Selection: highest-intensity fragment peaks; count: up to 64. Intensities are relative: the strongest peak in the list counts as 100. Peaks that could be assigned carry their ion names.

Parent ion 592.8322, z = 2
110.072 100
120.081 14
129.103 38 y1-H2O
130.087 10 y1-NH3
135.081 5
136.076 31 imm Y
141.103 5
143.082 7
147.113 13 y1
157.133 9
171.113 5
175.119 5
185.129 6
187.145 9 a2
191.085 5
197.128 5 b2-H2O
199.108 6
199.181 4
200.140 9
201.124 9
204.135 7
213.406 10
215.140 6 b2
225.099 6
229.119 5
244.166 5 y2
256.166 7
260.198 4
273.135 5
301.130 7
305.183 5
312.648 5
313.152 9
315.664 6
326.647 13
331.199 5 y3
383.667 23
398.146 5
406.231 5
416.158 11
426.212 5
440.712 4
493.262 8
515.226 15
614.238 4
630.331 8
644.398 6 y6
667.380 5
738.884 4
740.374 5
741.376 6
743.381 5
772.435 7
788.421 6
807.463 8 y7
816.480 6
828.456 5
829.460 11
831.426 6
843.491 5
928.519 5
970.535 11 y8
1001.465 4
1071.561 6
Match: ITYYITVSPK (firm)
Mods: none
Theoretical neutral mass: 1183.6489 Da
Cleavages seen: 6 of 9
Protein: Activated leukocyte cell adhesion molecule b (alcamb, F1QE54)
Order not shown by the fragments: I1-T2, I5-V7
Probably mixed in: HYDVHNLYGLSHTKPTYDALHSTTGK, 5+, precursor 591.89. Ions: 204.135 is y2, 301.130 is b2, 305.183 is y3, 406.231 is y4, 416.158 is b3, 493.262 is y5, 515.226 is b4

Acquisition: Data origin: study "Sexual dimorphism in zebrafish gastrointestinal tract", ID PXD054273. The sample derives from Danio rerio. Recorded for this sample: material: gastrointestinal tract. Cleaved with trypsin. The spectra come from Q Exactive HF, and fragmentation was by HCD.